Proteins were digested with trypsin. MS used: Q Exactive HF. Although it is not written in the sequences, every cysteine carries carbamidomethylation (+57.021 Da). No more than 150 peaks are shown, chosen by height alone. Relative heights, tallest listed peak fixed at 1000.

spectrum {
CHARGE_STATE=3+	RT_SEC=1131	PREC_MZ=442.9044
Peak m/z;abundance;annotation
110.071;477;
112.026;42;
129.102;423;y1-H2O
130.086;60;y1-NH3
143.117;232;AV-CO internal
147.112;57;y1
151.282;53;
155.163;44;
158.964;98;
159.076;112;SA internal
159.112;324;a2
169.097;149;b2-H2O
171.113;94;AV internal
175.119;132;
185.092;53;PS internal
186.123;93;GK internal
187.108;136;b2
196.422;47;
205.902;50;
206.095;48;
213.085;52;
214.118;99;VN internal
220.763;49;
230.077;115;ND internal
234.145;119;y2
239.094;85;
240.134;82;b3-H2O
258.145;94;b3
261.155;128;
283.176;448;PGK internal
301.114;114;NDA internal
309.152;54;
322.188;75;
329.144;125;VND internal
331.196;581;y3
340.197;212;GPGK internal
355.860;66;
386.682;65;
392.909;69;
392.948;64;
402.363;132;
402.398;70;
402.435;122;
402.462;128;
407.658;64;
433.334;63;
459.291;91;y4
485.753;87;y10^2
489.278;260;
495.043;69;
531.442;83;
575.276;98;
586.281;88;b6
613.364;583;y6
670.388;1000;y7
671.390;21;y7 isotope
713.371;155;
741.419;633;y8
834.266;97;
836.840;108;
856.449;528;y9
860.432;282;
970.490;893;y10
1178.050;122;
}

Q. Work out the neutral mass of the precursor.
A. Result 1325.691 Da; calc: (m/z − 1.00728) × 3.

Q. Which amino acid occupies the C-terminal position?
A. K, lysine.

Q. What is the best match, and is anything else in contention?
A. VSAVNDAGPGKPSK
Confidence: 0.99
Close rivals: none found

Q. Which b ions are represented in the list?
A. b2, b3 and b6.